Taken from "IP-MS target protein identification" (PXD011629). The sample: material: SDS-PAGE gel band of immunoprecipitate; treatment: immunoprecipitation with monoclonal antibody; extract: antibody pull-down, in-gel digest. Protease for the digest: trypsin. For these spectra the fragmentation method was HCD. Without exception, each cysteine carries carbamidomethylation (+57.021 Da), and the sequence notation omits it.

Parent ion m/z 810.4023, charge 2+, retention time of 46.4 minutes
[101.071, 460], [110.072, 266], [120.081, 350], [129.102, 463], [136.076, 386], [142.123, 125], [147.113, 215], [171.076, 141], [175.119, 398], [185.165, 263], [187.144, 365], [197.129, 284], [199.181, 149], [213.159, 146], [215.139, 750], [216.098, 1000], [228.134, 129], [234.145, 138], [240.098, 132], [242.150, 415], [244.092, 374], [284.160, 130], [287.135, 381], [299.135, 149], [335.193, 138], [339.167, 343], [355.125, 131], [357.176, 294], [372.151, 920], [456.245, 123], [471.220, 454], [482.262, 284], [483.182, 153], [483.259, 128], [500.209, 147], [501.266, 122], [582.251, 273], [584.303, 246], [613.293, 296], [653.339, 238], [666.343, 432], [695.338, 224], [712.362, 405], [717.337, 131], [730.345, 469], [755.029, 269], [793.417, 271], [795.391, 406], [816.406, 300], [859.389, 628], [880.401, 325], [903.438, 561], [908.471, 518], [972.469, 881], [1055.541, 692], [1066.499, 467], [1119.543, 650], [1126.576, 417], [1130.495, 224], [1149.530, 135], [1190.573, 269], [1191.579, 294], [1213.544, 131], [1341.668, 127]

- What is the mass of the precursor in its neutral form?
  1618.790 Da [(m/z − 1.00728) × 2].

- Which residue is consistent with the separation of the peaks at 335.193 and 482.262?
  The gap equals 147.069 and corresponds to phenylalanine (F), which has a residue mass of 147.068.

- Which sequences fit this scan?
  {"LTSQAFIETM(ox)FTSK": "99%"}

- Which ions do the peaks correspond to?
  101.071 immonium Q | 120.081 immonium F | 129.102 y1-H2O+ | 147.113 y1+ | 187.144 a2+ | 197.129 b2-H2O+ | 215.139 b2+ | 234.145 y2+ | 284.160 b3-H2O+ | 287.135 int SQA | 335.193 y3+ | 482.262 y4+ | 483.259 b5-H2O+ | 501.266 b5+ | 666.343 y6-CH4SO+ | 730.345 y6+ | 795.391 y7-CH4SO+ | 859.389 y7+ | 908.471 y8-CH4SO+ | 972.469 y8+ | 1055.541 y9-CH4SO+ | 1119.543 y9+ | 1126.576 y10-CH4SO+ | 1190.573 y10+ | 1191.579 y10+ 13C | 1341.668 y12-CH4SO+

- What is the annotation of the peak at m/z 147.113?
  You are looking at y1+ at m/z 147.113, which corresponds to the last residue (K), charge 1+.

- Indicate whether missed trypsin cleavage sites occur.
  Missed sites: 0.

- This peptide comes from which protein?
  Xaa-Pro aminopeptidase 3 (XPNPEP3, Q9NQH7, Homo sapiens), residues 261 to 274.